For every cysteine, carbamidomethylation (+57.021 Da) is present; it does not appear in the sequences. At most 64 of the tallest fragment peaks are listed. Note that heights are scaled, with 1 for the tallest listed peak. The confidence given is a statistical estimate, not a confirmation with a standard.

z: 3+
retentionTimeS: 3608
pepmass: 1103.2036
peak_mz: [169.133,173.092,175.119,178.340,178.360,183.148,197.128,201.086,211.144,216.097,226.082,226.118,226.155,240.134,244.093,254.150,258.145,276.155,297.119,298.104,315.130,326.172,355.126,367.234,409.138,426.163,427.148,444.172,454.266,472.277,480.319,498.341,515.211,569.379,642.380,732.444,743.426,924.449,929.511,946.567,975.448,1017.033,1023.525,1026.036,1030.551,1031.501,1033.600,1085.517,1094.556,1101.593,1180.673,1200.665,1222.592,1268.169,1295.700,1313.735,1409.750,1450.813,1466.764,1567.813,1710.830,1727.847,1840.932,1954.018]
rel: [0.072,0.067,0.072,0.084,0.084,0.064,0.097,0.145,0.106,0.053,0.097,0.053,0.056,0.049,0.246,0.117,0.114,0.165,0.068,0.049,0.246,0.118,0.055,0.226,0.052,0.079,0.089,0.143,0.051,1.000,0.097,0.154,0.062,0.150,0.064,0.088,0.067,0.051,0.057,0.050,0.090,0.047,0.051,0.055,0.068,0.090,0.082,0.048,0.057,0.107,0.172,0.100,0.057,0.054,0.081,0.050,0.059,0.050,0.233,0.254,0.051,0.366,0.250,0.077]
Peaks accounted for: 276.155 [y2] | 472.277 [y4] | 642.380 [y6] | 743.426 [y7] | 929.511 [y8] | 1030.551 [y9] | 1101.593 [y10] | 1200.665 [y11] | 1313.735 [y12] | 1450.813 [y13] | 1268.169 [y24++] | 201.086 [b2] | 315.130 [b3] | 444.172 [b4] | 515.211 [b5] | 258.145 [y2-H2O] | 454.266 [y4-H2O] | 297.119 [b3-H2O] | 298.104 [b3-NH3] | 426.163 [b4-H2O] | 427.148 [b4-NH3] | 173.092 [a2] | 226.082 [internal EGG-H2O] | 244.093 [internal EGG] | 326.172 [internal PVE] | 367.234 [internal GIPV]
Candidates:
1. AENEAEEGGPTVTESDIQHIVATWTGIPVEK | confident
Mods: none
Molecular formula: C143H223N37O53
Theoretical neutral mass: 3306.5892 Da
Backbone bonds with an ion: 15 of 30

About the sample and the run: The sample originates from Arabidopsis thaliana. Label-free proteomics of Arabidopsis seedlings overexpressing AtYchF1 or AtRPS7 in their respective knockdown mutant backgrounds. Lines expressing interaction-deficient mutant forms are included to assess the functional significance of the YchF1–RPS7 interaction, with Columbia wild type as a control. Sample details: material: whole seedlings; time: 11 days old. The proteins had been digested by trypsin. Fragmentation by HCD; spectra measured on Orbitrap Fusion Lumos.